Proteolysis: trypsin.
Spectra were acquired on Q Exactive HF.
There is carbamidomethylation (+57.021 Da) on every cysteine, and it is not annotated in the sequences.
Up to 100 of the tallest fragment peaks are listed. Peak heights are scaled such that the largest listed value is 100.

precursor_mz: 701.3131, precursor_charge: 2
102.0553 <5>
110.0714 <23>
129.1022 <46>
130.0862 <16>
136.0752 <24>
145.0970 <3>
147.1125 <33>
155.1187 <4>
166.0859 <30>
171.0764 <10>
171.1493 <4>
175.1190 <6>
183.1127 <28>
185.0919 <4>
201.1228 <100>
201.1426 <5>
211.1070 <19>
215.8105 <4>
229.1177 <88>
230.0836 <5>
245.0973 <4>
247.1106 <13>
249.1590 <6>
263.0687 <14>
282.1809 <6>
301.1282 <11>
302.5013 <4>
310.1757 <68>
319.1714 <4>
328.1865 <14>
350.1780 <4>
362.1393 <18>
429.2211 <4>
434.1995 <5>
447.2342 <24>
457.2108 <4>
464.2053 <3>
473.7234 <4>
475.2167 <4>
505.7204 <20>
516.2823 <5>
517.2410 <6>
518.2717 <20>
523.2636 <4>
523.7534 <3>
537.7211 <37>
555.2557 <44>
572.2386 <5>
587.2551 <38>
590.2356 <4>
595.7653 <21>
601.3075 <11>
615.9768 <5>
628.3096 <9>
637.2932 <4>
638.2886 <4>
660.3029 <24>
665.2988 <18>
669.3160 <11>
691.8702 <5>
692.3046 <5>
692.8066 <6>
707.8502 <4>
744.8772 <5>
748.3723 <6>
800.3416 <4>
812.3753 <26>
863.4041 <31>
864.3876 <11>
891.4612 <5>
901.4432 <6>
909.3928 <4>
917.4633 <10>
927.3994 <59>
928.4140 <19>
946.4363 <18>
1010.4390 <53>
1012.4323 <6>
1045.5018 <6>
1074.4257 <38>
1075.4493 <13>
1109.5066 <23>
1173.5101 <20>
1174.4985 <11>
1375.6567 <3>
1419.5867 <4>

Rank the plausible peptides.
EVVM(ox)DFM(ox)AHYK, almost certain

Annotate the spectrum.
mz,ion
147.1125,y1
310.1757,y2
447.2342,y3
518.2717,y4
665.2988,y5
812.3753,y6
927.3994,y7
464.2053,y7++
1074.4257,y8
537.7211,y8++
1173.5101,y9
587.2551,y9++
229.1177,b2
328.1865,b3
475.2167,b4
129.1022,y1-H2O
130.0862,y1-NH3
429.2211,y3-H2O
601.3075,y5-CH4SO
748.3723,y6-CH4SO
863.4041,y7-CH4SO
909.3928,y7-H2O
1010.4390,y8-CH4SO
505.7204,y8-CH4SO++
1109.5066,y9-CH4SO
555.2557,y9-CH4SO++
211.1070,b2-H2O
457.2108,b4-H2O
572.2386,b5-H2O
102.0553,a1
201.1228,a2
669.3160,precursor-CH4SO++
692.3046,precursor-H2O++
247.1106,int VM(ox)
263.0687,int M(ox)D
301.1282,int HY
362.1393,int VM(ox)D
110.0714,imm H
136.0752,imm Y
692.8066,precursor-H2O++ isotope

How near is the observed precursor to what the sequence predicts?
The error is +0.8 ppm relative to the theoretical m/z of 701.3125.

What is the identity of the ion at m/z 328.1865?
The m/z 328.1865 peak is b3, meaning the first 3 residues (EVV), charge 1+.